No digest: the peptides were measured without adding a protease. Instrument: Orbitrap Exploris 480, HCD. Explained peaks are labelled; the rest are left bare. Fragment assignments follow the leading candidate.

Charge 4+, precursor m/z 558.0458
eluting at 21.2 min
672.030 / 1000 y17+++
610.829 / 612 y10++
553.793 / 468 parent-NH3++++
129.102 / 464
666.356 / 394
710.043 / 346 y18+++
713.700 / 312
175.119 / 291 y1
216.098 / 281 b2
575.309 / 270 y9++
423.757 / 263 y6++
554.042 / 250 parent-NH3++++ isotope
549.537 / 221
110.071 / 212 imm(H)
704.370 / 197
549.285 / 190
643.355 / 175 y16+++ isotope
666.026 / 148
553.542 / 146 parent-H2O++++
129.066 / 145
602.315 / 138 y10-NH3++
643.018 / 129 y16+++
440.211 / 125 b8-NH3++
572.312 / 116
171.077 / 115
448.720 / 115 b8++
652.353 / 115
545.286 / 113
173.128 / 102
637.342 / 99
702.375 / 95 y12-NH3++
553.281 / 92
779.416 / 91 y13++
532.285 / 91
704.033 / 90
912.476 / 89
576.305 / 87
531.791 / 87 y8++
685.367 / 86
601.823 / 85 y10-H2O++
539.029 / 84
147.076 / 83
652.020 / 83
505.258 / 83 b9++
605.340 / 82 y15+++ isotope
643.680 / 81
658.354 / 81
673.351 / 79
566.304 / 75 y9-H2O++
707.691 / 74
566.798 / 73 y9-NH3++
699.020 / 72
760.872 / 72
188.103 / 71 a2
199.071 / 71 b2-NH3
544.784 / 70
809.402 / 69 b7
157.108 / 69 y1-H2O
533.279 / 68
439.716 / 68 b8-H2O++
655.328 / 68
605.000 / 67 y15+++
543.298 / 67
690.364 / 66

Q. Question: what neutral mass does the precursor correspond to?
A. Evaluating 4 × (m/z − 1.00728) gives 2228.154 Da.

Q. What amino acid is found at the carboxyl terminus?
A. Arginine, written R.

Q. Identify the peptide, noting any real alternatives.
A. TNSNVRHSLASSEYPVRRR (prob. 99%)

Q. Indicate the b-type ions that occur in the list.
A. b2, b7, b8 and b9.